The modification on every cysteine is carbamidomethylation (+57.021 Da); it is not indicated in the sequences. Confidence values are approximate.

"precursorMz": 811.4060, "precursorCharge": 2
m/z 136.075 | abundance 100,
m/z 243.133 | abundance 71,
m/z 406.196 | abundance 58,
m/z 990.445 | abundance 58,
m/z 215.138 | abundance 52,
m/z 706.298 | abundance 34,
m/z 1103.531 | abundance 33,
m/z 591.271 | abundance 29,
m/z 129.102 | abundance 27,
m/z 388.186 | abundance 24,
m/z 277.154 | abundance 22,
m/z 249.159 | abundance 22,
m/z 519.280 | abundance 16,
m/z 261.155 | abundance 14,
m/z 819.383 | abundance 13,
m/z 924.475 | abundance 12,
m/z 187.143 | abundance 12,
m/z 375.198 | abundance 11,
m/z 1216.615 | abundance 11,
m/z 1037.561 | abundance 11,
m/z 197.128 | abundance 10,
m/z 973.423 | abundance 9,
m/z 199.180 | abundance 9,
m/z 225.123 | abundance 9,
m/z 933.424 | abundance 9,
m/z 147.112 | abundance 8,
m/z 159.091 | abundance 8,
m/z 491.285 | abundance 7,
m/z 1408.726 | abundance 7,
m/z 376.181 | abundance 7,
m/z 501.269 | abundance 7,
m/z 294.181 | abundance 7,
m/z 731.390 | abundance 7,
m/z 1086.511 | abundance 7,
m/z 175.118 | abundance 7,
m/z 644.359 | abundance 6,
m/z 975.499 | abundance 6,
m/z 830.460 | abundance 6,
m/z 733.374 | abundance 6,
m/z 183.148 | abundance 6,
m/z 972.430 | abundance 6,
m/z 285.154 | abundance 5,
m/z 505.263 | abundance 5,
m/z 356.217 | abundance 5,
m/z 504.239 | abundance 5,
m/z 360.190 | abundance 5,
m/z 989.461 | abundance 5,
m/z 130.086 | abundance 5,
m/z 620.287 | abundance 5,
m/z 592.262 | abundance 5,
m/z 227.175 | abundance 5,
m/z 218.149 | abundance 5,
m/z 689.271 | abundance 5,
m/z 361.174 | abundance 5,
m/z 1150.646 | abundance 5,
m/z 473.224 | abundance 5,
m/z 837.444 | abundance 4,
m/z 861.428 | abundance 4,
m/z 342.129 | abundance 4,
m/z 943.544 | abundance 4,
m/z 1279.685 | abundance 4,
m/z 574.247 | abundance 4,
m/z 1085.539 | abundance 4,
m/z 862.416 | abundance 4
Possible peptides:
* ELYLIGNLN(deam)SENNK 95%
Theoretical neutral mass: 1620.7995 Da; Precursor error: -1.3 ppm; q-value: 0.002; Order taken from the database: E1-L2
Fragment ions: 147.11 y1 | 261.16 y2 | 375.20 y3 | 504.24 y4 | 591.27 y5 | 706.30 y6 | 819.38 y7 | 933.42 y8 | 990.45 y9 | 1103.53 y10 | 1216.62 y11 | 243.13 b2 | 406.20 b3 | 519.28 b4 | 129.10 y1-18 | 130.09 y1-17 | 574.25 y5-17 | 689.27 y6-17 | 972.43 y9-18 | 973.42 y9-17 | 1086.51 y10-17 | 225.12 b2-18 | 388.19 b3-18 | 501.27 b4-18 | 215.14 a2 | 491.29 a4 | 199.18 LI-28 internal | 227.18 LI internal | 249.16 LY-28 internal | 277.15 LY internal | 285.15 IGN internal | 136.08 immonium Y

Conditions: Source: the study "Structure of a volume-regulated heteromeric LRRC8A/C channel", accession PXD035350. The study's record names Homo sapiens and Mus musculus. Digestion protease: trypsin. The measurements were made on Orbitrap Exploris 480.